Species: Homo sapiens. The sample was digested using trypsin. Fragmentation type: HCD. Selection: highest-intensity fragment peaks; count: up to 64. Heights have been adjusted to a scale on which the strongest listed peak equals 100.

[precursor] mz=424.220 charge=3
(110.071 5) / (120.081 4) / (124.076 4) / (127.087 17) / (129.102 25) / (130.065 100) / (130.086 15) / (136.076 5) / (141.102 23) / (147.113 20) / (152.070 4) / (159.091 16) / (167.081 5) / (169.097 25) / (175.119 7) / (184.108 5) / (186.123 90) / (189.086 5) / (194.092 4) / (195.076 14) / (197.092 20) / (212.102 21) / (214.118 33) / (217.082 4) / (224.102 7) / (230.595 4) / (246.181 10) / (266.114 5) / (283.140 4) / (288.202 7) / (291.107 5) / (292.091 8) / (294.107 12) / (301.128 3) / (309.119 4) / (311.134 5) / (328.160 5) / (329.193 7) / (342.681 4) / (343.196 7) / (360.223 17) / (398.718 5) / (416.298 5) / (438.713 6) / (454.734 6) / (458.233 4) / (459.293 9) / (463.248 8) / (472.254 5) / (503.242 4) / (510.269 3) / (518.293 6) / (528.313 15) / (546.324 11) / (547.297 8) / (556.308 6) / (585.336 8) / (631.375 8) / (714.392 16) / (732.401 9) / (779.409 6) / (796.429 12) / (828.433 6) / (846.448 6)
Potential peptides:
- NVNPNWSVNVK | 0.90
PTMs: none | Molecular formula: C56H87N17O17 | Theoretical neutral mass: 1269.6466 Da | Measured neutral mass: 1269.638 Da
Fragment ions: y1-H2O at 129.102, y1-NH3 at 130.086, y1 at 147.113, imm W at 159.091, NP-CO internal at 184.108, a2 at 186.123, b2-NH3 at 197.092, NP internal at 212.102, b2 at 214.118, y2 at 246.181, NW internal at 301.128, b3-NH3 at 311.134, b3 at 328.160, y3-NH3 at 343.196, y3 at 360.223, y4 at 459.293, y8-H2O²⁺ at 463.248, y8²⁺ at 472.254, y5-H2O at 528.313, y5 at 546.324, y6-H2O at 714.392, y6 at 732.401, y7-H2O at 828.433, y7 at 846.448